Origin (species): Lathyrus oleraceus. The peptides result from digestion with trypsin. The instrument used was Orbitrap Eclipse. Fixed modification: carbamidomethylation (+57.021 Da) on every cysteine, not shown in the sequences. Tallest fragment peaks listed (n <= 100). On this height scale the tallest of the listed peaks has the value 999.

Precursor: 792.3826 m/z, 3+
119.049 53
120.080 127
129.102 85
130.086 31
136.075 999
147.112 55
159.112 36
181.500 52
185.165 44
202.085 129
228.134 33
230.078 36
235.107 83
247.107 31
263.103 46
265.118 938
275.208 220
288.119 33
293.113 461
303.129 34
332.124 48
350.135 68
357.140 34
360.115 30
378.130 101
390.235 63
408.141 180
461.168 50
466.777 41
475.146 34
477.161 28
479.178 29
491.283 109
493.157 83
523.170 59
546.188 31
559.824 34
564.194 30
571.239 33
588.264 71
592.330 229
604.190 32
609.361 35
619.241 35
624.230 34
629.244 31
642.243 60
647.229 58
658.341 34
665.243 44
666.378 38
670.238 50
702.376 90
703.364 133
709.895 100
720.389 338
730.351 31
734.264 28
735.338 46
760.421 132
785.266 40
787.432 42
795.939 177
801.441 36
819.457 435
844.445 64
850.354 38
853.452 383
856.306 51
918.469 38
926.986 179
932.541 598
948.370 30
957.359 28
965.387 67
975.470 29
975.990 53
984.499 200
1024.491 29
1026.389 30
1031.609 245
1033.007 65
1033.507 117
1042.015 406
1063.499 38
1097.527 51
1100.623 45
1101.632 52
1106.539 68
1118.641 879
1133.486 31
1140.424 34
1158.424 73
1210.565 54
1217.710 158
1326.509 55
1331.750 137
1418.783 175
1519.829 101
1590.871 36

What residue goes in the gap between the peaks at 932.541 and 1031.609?
The observed gap, 99.068, agrees with the residue mass of valine (V), 99.068.

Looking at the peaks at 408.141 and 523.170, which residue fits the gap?
Observed difference: 115.029. Matching residue: asparagine (N) with deamidation. Residue mass: 115.027.

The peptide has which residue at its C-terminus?
K, lysine.

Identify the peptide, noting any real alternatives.
YEDN(+0.98)FDATSNVSVLVQTTDKK
Estimated confidence: 99%

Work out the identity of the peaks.
Y immonium at 136.075 | a2 at 265.118 | y10 at 1118.641 | y8 at 932.541 | b2 at 293.113 | y7 at 819.457 | y19 2+ at 1042.015 | y16 2+ at 853.452 | y6 at 720.389 | y9 at 1031.609 | y5 at 592.330 | y2 at 275.208 | y18 2+ at 984.499 | b3 at 408.141 | y17 2+ at 926.986 | y15 2+ at 795.939 | y13 at 1418.783 | y11 at 1217.710 | y12 at 1331.750 | y6-NH3 at 703.364 | y14 2+ at 760.421 | F immonium at 120.080 | y19-NH3 2+ at 1033.507 | y4 at 491.283 | internal-DN(+0.98)F at 378.130 | y14 at 1519.829 | y13 2+ at 709.895 | y6-H2O at 702.376 | y1-H2O at 129.102 | internal-DN(+0.98)FD at 493.157 | internal-N(+0.98)F-CO at 235.107 | b10 at 1158.424 | y20 2+ at 1106.539 | y19-H2O 2+ at 1033.007 | y16-H2O 2+ at 844.445 | y3 at 390.235 | a5 at 642.243 | b4 at 523.170 | b12-H2O at 1326.509 | y1 at 147.112 | y18-NH3 2+ at 975.990 | y10-H2O M+1 at 1101.632 | b7 at 856.306 | y20-H2O 2+ at 1097.527 | b5 at 670.238 | internal-N(+0.98)F at 263.103 | y10-H2O at 1100.623 | y15-NH3 2+ at 787.432 | y8 2+ at 466.777 | b6 at 785.266 | y17-NH3 2+ at 918.469 | y12 2+ at 666.378 | y7-H2O at 801.441 | y15 at 1590.871 | y11 2+ at 609.361 | internal-TSN at 303.129 | y10 2+ at 559.824 | internal-VQ at 228.134 | internal-DAT at 288.119 | y1-NH3 at 130.086

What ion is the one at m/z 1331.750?
The identity of the m/z 1331.750 peak is y12: the last 12 residues (NVSVLVQTTDKK), charge 1+.